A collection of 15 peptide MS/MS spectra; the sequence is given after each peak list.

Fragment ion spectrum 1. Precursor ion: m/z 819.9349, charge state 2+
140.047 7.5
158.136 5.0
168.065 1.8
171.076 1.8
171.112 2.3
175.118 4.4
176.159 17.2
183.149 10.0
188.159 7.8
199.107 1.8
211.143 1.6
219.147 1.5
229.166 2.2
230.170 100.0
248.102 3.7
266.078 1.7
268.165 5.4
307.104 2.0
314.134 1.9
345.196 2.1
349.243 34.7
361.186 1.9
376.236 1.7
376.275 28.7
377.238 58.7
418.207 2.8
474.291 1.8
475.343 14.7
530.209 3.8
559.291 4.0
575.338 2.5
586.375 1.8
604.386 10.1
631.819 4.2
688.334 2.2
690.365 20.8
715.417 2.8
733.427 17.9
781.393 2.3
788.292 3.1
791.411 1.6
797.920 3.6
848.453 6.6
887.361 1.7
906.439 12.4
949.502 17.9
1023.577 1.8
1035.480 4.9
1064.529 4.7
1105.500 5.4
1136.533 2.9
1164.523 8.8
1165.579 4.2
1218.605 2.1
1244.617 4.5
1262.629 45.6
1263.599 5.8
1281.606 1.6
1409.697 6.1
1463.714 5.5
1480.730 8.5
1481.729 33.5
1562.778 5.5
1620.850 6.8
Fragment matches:
376.275	y1
475.343	y2
604.386	y3
733.427	y4
848.453	y5
949.502	y6
1064.529	y7
1165.579	y8
1262.629	y9
631.819	y9++
377.238	b1
474.291	b2
575.338	b3
690.365	b4
791.411	b5
906.439	b6
1035.480	b7
1164.523	b8
1263.599	b9
586.375	y3-H2O
715.417	y4-H2O
1244.617	y9-H2O
349.243	a1
1136.533	a8
171.112	PT-CO internal
199.107	PT internal
314.134	PTD internal
530.209	PTDTD internal
230.170	tag ion
Putative IDs:
1. [+229.1629]-FPTDTDEEVK[+229.1629] (99%)
Monoisotopic mass: 1637.8554 Da; Intensity explained: 71%; Measured neutral mass: 1637.855 Da

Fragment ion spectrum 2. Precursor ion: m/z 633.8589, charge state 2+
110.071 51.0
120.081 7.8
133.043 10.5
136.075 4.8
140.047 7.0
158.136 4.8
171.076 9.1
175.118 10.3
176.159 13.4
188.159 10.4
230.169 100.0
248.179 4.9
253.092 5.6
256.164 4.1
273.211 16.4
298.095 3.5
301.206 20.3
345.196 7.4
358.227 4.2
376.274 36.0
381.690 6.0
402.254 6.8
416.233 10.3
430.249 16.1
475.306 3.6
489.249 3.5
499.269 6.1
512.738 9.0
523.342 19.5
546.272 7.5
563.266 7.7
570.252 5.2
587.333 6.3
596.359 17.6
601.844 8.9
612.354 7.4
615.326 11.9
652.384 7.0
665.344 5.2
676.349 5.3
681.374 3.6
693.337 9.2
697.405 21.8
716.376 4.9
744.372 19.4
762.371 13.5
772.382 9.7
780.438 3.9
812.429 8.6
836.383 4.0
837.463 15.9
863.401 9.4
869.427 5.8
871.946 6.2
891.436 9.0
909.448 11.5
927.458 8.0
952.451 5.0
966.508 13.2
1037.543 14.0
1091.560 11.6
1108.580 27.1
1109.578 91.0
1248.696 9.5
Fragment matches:
376.274	y1
523.342	y2
652.384	y3
780.438	y4
837.463	y5
966.508	y6
301.206	b1
430.249	b2
615.326	b4
744.372	b5
891.436	b6
273.211	a1
402.254	a2
587.333	a4
716.376	a5
120.081	Imm-F
230.169	tag ion
Putative IDs:
1. [+229.1629]-AEGQEFK[+229.1629] (99%)
Monoisotopic mass: 1265.7021 Da; Intensity explained: 38%; Measured neutral mass: 1265.703 Da

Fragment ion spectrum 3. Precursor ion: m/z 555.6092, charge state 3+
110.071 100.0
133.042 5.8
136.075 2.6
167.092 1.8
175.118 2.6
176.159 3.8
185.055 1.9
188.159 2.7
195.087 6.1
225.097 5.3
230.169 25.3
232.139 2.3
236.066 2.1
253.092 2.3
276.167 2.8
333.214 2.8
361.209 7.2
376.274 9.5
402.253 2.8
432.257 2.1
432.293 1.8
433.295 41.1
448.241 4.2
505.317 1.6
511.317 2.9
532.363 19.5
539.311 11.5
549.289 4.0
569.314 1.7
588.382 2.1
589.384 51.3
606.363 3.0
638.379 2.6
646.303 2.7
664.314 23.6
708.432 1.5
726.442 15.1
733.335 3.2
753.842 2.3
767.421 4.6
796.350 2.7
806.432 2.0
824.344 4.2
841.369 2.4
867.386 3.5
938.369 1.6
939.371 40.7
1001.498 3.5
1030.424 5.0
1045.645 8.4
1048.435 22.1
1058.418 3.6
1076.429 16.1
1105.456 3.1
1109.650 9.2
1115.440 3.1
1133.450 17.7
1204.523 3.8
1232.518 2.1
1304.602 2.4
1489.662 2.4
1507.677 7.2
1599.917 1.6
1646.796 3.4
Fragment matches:
376.274	y1
433.295	y2
532.363	y3
589.384	y4
726.442	y5
1001.498	y7
1304.602	y10
361.209	b1
448.241	b2
549.289	b3
664.314	b4
824.344	b5
939.371	b6
1076.429	b7
1133.450	b8
1232.518	b9
646.303	b4-H2O
1058.418	b7-H2O
1115.440	b8-H2O
333.214	a1
796.350	a5
1048.435	a7
1105.456	a8
1204.523	a9
167.092	HG-CO internal
195.087	HG internal
225.097	DH-CO internal
253.092	DH internal
110.071	Imm-H
133.042	Imm-C(cam)
230.169	tag ion
Putative IDs:
1. [+229.1629]-MSTDC[+57.0215]DHGVGK[+229.1629] (99%)
Monoisotopic mass: 1663.8064 Da; Intensity explained: 80%; Measured neutral mass: 1663.806 Da

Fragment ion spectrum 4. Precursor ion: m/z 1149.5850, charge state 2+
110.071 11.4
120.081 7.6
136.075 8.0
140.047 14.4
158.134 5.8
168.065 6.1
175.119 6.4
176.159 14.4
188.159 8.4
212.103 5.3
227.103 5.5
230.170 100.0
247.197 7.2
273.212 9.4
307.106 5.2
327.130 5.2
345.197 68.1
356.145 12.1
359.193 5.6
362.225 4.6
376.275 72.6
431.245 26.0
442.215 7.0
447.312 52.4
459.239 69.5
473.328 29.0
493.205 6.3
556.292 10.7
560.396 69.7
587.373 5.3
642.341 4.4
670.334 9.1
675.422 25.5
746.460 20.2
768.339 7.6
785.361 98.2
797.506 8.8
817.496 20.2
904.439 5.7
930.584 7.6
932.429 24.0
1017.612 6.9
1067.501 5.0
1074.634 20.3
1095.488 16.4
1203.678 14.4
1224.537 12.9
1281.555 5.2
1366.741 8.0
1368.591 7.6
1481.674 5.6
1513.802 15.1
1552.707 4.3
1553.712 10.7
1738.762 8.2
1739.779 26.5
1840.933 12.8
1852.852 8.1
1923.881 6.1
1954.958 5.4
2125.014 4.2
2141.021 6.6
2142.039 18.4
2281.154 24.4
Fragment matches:
376.275	y1
447.312	y2
560.396	y3
675.422	y4
746.460	y5
817.496	y6
930.584	y7
1017.612	y8
1074.634	y9
1203.678	y10
1366.741	y11
1513.802	y12
345.197	b1
459.239	b2
556.292	b3
670.334	b4
785.361	b5
932.429	b6
1095.488	b7
1224.537	b8
1281.555	b9
1368.591	b10
1481.674	b11
1552.707	b12
1738.762	b14
442.215	b2-NH3
768.339	b5-NH3
431.245	a2
642.341	a4
904.439	a6
1067.501	a7
212.103	NP internal
327.130	PND internal
120.081	Imm-F
136.075	Imm-Y
230.170	tag ion
Putative IDs:
1. [+229.1629]-DNPNDFYEGSLAADIAK[+229.1629] (99%)
Monoisotopic mass: 2297.1581 Da; Intensity explained: 75%; Measured neutral mass: 2297.155 Da

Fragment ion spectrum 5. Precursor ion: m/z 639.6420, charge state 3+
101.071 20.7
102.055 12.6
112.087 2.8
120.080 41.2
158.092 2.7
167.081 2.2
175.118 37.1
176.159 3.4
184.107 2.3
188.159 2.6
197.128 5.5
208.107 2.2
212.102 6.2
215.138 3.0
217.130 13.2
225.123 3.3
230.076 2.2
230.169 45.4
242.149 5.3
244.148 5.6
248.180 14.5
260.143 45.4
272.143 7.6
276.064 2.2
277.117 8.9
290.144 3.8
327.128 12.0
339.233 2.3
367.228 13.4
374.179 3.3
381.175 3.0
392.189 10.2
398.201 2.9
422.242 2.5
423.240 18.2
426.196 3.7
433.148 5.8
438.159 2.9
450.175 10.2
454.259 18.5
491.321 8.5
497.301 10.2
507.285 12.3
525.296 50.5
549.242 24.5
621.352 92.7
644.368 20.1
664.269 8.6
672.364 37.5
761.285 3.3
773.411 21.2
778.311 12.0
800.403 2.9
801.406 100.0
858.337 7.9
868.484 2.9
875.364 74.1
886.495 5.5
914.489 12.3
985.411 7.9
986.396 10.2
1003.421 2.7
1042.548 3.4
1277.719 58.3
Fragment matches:
175.118	y1
290.144	y2
450.175	y3
549.242	y4
664.269	y5
778.311	y6
875.364	y7
1003.421	y8
367.228	b1
454.259	b2
525.296	b3
672.364	b4
801.406	b5
914.489	b6
1042.548	b7
158.092	y1-NH3
433.148	y3-NH3
761.285	y6-NH3
858.337	y7-NH3
985.411	y8-H2O
986.396	y8-NH3
507.285	b3-H2O
339.233	a1
497.301	a3
644.368	a4
773.411	a5
886.495	a6
184.107	PN-CO internal
212.102	PN internal
230.076	ND internal
242.149	IQ internal
276.064	C[+57.0215]D internal
277.117	FE internal
327.128	PND internal
426.196	PNDV internal
101.071	Imm-Q
102.055	Imm-E
112.087	Imm-R-NH3
120.080	Imm-F
230.169	tag ion
Putative IDs:
1. [+229.1629]-HSAFEIQPNDVC[+57.0215]DR (99%)
Monoisotopic mass: 1915.9050 Da; Intensity explained: 68%; Measured neutral mass: 1915.904 Da

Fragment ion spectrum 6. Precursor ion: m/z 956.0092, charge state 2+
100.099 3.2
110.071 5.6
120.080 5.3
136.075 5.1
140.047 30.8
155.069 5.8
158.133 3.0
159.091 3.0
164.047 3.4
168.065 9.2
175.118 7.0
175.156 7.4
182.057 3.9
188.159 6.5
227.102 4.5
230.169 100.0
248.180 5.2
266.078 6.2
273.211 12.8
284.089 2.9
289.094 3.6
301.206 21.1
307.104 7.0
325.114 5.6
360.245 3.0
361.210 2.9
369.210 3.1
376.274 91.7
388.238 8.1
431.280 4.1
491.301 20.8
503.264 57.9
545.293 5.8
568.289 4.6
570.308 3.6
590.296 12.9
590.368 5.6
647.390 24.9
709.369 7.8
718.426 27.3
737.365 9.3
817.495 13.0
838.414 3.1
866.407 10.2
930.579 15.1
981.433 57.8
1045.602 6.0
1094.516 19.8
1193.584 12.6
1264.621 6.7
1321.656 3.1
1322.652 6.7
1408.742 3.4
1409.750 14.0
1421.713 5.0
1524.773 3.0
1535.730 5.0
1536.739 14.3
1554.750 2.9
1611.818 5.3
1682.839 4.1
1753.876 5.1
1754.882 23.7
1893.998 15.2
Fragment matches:
376.274	y1
491.301	y2
590.368	y3
647.390	y4
718.426	y5
817.495	y6
930.579	y7
1045.602	y8
1408.742	y11
301.206	b1
388.238	b2
503.264	b3
590.296	b4
737.365	b5
866.407	b6
981.433	b7
1094.516	b8
1193.584	b9
1264.621	b10
1535.730	b13
273.211	a1
360.245	a2
709.369	a5
838.414	a6
120.080	Imm-F
230.169	tag ion
Putative IDs:
1. [+229.1629]-ASDSFEDIVAGVDK[+229.1629] (99%)
Monoisotopic mass: 1910.0039 Da; Intensity explained: 69%; Measured neutral mass: 1910.004 Da

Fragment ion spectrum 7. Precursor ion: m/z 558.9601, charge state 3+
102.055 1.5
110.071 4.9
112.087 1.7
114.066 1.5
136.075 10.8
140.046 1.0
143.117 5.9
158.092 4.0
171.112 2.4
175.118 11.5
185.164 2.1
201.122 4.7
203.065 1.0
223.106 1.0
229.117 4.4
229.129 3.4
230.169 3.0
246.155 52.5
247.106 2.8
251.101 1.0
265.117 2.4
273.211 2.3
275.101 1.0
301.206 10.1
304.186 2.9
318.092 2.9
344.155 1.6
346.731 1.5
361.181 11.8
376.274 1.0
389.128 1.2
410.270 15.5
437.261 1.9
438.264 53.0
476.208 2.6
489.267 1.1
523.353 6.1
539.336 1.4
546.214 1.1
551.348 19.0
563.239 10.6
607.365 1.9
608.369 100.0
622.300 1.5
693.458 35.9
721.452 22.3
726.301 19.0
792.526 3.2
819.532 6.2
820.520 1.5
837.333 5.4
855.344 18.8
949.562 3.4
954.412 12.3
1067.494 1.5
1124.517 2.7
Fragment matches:
175.118	y1
246.155	y2
361.181	y3
476.208	y4
563.239	y5
726.301	y6
855.344	y7
954.412	y8
1067.494	y9
1124.517	y10
301.206	b1
438.264	b2
551.348	b3
608.369	b4
721.452	b5
820.520	b6
949.562	b7
158.092	y1-NH3
229.129	y2-NH3
344.155	y3-NH3
546.214	y5-NH3
837.333	y7-H2O
273.211	a1
410.270	a2
523.353	a3
693.458	a5
792.526	a6
143.117	LG-CO internal
171.112	LG internal
201.122	VE-CO internal
203.065	SD internal
223.106	YS-CO internal
229.117	VE internal
251.101	YS internal
318.092	SDD internal
389.128	SDDA internal
102.055	Imm-E
110.071	Imm-H
112.087	Imm-R-NH3
136.075	Imm-Y
230.169	tag ion
Putative IDs:
1. [+229.1629]-AHLGIVEYSDDAR (99%)
Monoisotopic mass: 1673.8576 Da; Intensity explained: 94%; Measured neutral mass: 1673.858 Da

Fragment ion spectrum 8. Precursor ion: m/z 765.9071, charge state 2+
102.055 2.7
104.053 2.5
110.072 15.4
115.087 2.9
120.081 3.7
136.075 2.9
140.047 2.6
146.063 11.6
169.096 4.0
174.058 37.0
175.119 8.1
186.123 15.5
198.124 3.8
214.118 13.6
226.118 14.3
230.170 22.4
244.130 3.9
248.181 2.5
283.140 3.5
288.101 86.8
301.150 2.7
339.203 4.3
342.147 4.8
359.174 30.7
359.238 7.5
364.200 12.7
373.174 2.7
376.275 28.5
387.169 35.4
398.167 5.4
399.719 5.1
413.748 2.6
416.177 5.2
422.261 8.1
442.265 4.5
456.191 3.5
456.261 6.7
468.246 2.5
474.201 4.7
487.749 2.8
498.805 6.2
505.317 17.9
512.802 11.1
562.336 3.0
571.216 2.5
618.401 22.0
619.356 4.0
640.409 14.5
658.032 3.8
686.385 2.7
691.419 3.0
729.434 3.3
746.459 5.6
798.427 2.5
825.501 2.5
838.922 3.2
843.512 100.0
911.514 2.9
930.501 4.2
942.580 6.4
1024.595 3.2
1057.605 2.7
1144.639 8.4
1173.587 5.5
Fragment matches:
376.275	y1
505.317	y2
618.401	y3
746.459	y4
843.512	y5
422.261	y5++
942.580	y6
1057.605	y7
1144.639	y8
174.058	b1
288.101	b2
387.169	b3
474.201	b4
729.434	y4-NH3
825.501	y5-H2O
413.748	y5-NH3++
456.191	b4-H2O
571.216	b5-H2O
146.063	a1
359.174	a3
186.123	NV-CO internal
198.124	PQ-CO internal
214.118	NV internal
226.118	PQ internal
283.140	NVS-H2O internal
301.150	NVS internal
339.203	PQL internal
416.177	NVSD internal
468.246	PQLE internal
102.055	Imm-E
104.053	Imm-M
230.170	tag ion
Putative IDs:
1. [+42.0106]-MNVSDVPQLEK[+229.1629] (99%)
Monoisotopic mass: 1529.7962 Da; Intensity explained: 75%; Measured neutral mass: 1529.800 Da

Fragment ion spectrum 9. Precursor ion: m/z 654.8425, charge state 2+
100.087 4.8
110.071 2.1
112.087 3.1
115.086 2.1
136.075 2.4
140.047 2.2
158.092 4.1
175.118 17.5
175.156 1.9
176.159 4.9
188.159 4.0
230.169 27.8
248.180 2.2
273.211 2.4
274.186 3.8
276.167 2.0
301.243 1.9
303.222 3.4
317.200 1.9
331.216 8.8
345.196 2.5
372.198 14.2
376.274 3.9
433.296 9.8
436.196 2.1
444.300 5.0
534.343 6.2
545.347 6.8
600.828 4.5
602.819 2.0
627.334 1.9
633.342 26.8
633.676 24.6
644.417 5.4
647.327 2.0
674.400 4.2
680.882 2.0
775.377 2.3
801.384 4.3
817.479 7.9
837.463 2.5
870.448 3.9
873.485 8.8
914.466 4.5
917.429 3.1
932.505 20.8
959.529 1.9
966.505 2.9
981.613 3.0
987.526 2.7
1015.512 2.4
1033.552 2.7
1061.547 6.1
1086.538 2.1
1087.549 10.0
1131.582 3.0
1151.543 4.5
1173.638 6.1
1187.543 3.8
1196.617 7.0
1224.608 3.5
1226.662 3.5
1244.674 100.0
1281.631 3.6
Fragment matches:
175.118	y1
436.196	y3
331.216	b1
444.300	b2
545.347	b3
644.417	b4
873.485	b6
987.526	b7
158.092	y1-NH3
372.198	y3-CH4SO
801.384	y7-CH4SO
914.466	y8-CH4SO
303.222	a1
959.529	a7
112.087	Imm-R-NH3
230.169	tag ion
Putative IDs:
1. [+229.1629]-TITVNDNM[+15.9949]R (90%)
Monoisotopic mass: 1307.6706 Da; Intensity explained: 27%; Measured neutral mass: 1307.670 Da

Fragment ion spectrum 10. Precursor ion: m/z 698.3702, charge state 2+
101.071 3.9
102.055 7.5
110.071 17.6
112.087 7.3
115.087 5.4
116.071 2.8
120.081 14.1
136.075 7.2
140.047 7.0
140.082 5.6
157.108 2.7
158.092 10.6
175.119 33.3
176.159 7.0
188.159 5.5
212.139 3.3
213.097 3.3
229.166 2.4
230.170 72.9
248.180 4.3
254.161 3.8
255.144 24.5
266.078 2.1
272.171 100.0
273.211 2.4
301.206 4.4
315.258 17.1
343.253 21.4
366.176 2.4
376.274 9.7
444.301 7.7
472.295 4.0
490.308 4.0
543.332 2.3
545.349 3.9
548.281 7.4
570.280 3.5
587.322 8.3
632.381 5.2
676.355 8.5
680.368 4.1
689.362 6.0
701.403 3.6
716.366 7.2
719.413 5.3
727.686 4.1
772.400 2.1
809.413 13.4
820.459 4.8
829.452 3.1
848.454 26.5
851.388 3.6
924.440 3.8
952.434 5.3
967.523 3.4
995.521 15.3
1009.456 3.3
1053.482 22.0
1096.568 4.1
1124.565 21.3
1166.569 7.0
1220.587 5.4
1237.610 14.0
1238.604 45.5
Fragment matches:
175.119	y1
272.171	y2
548.281	y4
851.388	y7
952.434	y8
1053.482	y9
343.253	b1
444.301	b2
545.349	b3
632.381	b4
719.413	b5
848.454	b6
995.521	b7
1124.565	b8
157.108	y1-H2O
158.092	y1-NH3
254.161	y2-H2O
255.144	y2-NH3
701.403	b5-H2O
315.258	a1
820.459	a6
967.523	a7
1096.568	a8
689.362	parent-H2O++
102.055	Imm-E
112.087	Imm-R-NH3
120.081	Imm-F
230.170	tag ion
Putative IDs:
1. [+229.1629]-ITTSSEFEPR (99%)
Monoisotopic mass: 1394.7244 Da; Intensity explained: 66%; Measured neutral mass: 1394.726 Da

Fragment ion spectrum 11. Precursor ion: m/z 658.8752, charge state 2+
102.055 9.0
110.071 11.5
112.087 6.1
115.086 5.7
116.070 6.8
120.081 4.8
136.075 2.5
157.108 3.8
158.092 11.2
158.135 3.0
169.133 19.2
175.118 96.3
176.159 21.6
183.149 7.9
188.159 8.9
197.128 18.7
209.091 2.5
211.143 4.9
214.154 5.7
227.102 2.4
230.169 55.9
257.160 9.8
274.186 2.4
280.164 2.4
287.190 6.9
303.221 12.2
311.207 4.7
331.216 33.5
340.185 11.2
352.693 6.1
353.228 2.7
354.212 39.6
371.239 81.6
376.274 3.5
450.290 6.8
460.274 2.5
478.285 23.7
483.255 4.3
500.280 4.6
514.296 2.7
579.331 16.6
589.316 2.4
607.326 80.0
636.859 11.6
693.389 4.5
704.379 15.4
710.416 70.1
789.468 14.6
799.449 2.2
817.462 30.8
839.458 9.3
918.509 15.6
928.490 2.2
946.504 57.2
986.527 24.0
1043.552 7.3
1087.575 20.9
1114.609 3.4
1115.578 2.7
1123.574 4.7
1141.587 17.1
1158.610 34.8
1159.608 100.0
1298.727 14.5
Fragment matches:
175.118	y1
274.186	y2
371.239	y3
500.280	y4
710.416	y6
839.458	y7
986.527	y8
331.216	b1
478.285	b2
607.326	b3
704.379	b4
817.462	b5
946.504	b6
1043.552	b7
157.108	y1-H2O
158.092	y1-NH3
257.160	y2-NH3
353.228	y3-H2O
354.212	y3-NH3
483.255	y4-NH3
693.389	y6-NH3
460.274	b2-H2O
589.316	b3-H2O
799.449	b5-H2O
928.490	b6-H2O
303.221	a1
450.290	a2
579.331	a3
789.468	a5
918.509	a6
169.133	PV-CO internal
183.149	PI-CO internal
197.128	PV internal
209.091	EP-H2O internal
211.143	PI internal
227.102	EP internal
340.185	EPI internal
102.055	Imm-E
112.087	Imm-R-NH3
120.081	Imm-F
230.169	tag ion
Putative IDs:
1. [+229.1629]-TFEPIEPVR (99%)
Monoisotopic mass: 1315.7339 Da; Intensity explained: 73%; Measured neutral mass: 1315.736 Da

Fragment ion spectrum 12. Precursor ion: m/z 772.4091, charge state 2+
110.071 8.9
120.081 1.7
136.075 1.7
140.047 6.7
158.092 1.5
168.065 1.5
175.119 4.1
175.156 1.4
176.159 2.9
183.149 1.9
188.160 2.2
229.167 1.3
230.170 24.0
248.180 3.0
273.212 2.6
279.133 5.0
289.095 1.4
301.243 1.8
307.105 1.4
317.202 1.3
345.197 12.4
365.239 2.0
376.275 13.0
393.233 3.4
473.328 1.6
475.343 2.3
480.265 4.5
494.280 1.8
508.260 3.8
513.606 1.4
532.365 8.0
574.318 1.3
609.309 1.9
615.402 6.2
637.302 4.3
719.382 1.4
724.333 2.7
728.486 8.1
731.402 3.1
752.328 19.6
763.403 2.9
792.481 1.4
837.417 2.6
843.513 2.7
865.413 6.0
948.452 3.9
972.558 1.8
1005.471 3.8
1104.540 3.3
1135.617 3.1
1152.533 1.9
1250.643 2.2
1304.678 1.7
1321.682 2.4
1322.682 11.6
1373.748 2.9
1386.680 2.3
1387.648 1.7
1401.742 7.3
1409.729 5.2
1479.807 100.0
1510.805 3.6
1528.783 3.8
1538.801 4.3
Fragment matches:
376.275	y1
475.343	y2
532.365	y3
792.481	y5
345.197	b1
508.260	b2
637.302	b3
752.328	b4
865.413	b5
615.402	y4-CH4SO
728.486	y5-CH4SO
843.513	y6-CH4SO
972.558	y7-CH4SO
1135.617	y8-CH4SO
948.452	b6-CH4SO
1005.471	b7-CH4SO
1104.540	b8-CH4SO
317.202	a1
480.265	a2
609.309	a3
724.333	a4
837.417	a5
763.403	parent-H2O++
136.075	Imm-Y
230.170	tag ion
Putative IDs:
1. [+229.1629]-DYEDLM[+15.9949]GVK[+229.1629] (99%)
Monoisotopic mass: 1542.8005 Da; Intensity explained: 40%; Measured neutral mass: 1542.804 Da

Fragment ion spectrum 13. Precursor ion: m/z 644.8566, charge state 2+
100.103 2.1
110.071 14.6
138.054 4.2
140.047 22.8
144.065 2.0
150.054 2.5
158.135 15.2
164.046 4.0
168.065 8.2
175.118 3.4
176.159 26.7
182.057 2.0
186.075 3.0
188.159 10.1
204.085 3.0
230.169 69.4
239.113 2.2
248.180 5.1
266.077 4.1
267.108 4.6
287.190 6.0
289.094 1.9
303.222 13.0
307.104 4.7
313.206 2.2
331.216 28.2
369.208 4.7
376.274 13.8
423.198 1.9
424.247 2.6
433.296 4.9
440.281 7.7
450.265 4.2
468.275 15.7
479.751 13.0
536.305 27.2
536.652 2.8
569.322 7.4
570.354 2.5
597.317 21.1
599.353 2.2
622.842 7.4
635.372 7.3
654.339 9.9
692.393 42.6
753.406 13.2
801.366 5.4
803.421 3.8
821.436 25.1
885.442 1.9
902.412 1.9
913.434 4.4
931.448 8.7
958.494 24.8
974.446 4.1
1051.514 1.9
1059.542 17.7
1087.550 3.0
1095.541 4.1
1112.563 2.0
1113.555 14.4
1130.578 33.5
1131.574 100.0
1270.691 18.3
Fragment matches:
376.274	y1
536.305	y2
635.372	y3
692.393	y4
821.436	y5
958.494	y6
479.751	y6++
331.216	b1
468.275	b2
597.317	b3
654.339	b4
753.406	b5
913.434	b6
803.421	y5-H2O
450.265	b2-H2O
303.222	a1
440.281	a2
569.322	a3
885.442	a6
423.198	HEGV internal
110.071	Imm-H
230.169	tag ion
Putative IDs:
1. [+229.1629]-THEGVC[+57.0215]K[+229.1629] (99%)
Monoisotopic mass: 1287.7011 Da; Intensity explained: 49%; Measured neutral mass: 1287.699 Da

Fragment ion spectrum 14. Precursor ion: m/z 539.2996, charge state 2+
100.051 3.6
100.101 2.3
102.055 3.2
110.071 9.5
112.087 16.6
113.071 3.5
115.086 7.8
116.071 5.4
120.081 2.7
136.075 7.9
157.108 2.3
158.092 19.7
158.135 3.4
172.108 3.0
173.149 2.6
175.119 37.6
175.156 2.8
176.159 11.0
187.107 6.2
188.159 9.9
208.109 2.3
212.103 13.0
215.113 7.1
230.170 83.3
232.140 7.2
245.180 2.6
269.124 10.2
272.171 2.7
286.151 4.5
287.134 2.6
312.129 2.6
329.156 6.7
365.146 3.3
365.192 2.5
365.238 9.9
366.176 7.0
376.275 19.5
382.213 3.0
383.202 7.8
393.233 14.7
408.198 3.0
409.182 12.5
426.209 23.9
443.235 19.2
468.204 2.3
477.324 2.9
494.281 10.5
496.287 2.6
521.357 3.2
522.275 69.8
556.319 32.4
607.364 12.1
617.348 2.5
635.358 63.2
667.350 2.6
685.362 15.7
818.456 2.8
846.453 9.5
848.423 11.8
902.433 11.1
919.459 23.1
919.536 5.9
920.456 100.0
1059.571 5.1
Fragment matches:
175.119	y1
232.140	y2
443.235	y4
556.319	y5
685.362	y6
393.233	b1
522.275	b2
635.358	b3
846.453	b5
157.108	y1-H2O
158.092	y1-NH3
215.113	y2-NH3
329.156	y3-NH3
426.209	y4-NH3
667.350	y6-H2O
617.348	b3-H2O
365.238	a1
494.281	a2
607.364	a3
818.456	a5
212.103	PN internal
269.124	PNG internal
102.055	Imm-E
112.087	Imm-R-NH3
136.075	Imm-Y
230.170	tag ion
Putative IDs:
1. [+229.1629]-YELPNGR (99%)
Monoisotopic mass: 1076.5817 Da; Intensity explained: 61%; Measured neutral mass: 1076.585 Da

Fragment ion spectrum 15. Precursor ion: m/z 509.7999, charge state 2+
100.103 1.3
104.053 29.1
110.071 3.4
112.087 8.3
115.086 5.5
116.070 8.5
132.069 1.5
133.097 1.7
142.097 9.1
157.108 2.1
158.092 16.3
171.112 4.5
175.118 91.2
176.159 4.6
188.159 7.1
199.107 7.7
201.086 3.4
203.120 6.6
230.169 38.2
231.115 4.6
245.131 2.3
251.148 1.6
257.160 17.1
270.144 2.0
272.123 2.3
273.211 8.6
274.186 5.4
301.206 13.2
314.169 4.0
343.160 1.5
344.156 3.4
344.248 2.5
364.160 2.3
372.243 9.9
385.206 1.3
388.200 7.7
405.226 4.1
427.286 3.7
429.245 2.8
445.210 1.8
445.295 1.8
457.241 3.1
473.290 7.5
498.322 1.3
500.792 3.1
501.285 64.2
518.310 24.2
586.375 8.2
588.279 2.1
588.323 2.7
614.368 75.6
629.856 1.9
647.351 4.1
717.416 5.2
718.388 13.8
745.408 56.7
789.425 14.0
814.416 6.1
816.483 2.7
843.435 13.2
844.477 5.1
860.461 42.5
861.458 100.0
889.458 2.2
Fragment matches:
175.118	y1
274.186	y2
405.226	y3
518.310	y4
647.351	y5
718.388	y6
301.206	b1
372.243	b2
501.285	b3
614.368	b4
745.408	b5
844.477	b6
157.108	y1-H2O
158.092	y1-NH3
257.160	y2-NH3
388.200	y3-NH3
251.148	y4-NH3++
273.211	a1
344.248	a2
473.290	a3
586.375	a4
717.416	a5
816.483	a6
500.792	parent-H2O++
201.086	AE internal
203.120	MV-CO internal
231.115	MV internal
245.131	IM internal
314.169	AEI internal
445.210	AEIM internal
104.053	Imm-M
112.087	Imm-R-NH3
230.169	tag ion
Putative IDs:
1. [+229.1629]-AAEIMVR (99%)
Monoisotopic mass: 1017.5844 Da; Intensity explained: 67%; Measured neutral mass: 1017.585 Da

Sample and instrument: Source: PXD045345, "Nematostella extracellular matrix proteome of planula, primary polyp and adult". The origin of the sample is Nematostella vectensis. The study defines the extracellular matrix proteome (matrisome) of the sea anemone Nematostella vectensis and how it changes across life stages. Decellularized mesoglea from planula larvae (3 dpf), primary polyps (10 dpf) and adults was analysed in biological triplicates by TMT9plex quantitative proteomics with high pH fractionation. The enzyme used for digestion was trypsin. The mass spectrometer used for acquisition was Q Exactive.